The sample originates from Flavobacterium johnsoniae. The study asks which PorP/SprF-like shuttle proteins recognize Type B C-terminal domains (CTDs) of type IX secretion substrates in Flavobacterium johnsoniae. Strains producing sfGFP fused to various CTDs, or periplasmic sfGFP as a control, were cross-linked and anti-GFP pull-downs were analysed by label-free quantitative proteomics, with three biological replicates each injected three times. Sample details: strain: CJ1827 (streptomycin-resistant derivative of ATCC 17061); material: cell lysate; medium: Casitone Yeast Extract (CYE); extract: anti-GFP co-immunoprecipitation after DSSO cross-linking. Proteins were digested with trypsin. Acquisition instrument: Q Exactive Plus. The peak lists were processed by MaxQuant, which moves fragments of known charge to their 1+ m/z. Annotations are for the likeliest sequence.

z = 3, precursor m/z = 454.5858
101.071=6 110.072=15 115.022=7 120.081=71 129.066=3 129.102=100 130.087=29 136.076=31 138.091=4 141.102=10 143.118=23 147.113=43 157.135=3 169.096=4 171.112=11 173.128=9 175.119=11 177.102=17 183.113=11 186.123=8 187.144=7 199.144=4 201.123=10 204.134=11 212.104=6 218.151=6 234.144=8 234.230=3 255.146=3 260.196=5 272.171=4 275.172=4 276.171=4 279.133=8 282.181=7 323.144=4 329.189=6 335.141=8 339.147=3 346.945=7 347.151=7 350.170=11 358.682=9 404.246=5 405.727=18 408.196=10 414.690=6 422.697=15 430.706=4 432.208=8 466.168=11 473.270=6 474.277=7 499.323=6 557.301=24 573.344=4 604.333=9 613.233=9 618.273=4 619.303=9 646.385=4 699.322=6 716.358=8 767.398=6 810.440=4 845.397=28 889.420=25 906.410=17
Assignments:
ion	m/z
y1 +K	147.113
y2 +A	218.151
y6	619.303
y7 +P	716.358
y7^2+	358.682
b1 +(+57.02)-I	171.112
b4 +KVT	499.323
b5 +F	646.385
y1-H2O	129.102
y1-NH3	130.087
y2-NH3	201.123
y7-NH3	699.322
y7-NH3^2+	350.170
b2-NH3	282.181
b2-H2O^2+	141.102
a1	143.118
imm F	120.081
Best hit: (+57.02)-IKVTFPNGTEAK, probable, 85% / none of these, unlikely, 15%
Modifications: carbamidomethylation on the N-terminus; Formula: C61H100N16O19; Monoisotopic mass: 1360.7351 Da; Backbone bonds with an ion: 6 of 11